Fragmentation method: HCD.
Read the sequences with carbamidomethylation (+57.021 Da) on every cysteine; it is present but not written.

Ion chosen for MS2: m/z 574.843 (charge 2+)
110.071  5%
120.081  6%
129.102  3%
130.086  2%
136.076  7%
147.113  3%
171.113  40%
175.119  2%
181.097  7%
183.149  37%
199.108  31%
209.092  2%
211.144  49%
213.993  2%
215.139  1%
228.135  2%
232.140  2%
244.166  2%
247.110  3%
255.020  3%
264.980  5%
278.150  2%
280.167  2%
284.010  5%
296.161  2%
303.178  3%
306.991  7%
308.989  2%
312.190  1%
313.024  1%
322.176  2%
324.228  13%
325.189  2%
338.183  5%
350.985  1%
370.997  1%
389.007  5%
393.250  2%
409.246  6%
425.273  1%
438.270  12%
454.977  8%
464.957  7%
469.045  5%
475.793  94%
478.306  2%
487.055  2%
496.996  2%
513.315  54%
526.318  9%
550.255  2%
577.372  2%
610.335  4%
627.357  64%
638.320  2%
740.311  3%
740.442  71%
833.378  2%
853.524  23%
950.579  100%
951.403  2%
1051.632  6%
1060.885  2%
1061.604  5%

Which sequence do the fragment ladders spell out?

With m/z 574.843 and charge 2+, the precursor has a neutral mass of 1147.671 Da.

y series, read from the C-terminus, beginning at water plus a proton (19.018):
y1 175.119: +156.101 = R
y2 232.140: +57.021 = G
y3 303.178: +71.038 = A
y5 513.315: +210.137 = tentatively L/I + P, order unknown
y6 627.357: +114.042 = N
y7 740.442: +113.085 = L/I
y8 853.524: +113.082 = L/I
y9 950.579: +97.055 = P
y10 1051.632: +101.053 = T
Last y ion to MH+: 97.05 = P

Stepping through the b ions from the N-terminus, beginning from a proton (1.007):
b2 199.108: +198.101 = tentatively P + T, order unknown
b3 296.161: +97.053 = P
b4 409.246: +113.085 = L/I

These steps get as far as PTPLLN[gap 210.137]AGR, leaving the gaps open. L is written for L/I.

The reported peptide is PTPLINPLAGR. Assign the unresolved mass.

210.137 Da is PL, whose residues add up to 210.137.
Calculated mass 1147.671 Da; observed 1147.671 Da.

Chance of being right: 99%
Fragment ions:
171.113	a2+
175.119	y1+
181.097	b2-H2O+
183.149	internal-PL-CO
199.108	b2+
211.144	internal-PL
228.135	internal-IN
232.140	y2+
278.150	b3-H2O+
296.161	b3+
303.178	y3+
312.190	internal-TPL
324.228	internal-PLI
325.189	internal-INP
409.246	b4+
438.270	internal-PLIN
475.793	y9++
513.315	y5+
526.318	y10++
610.335	y6-NH3+
627.357	y6+
740.442	y7+
853.524	y8+
950.579	y9+
1051.632	y10+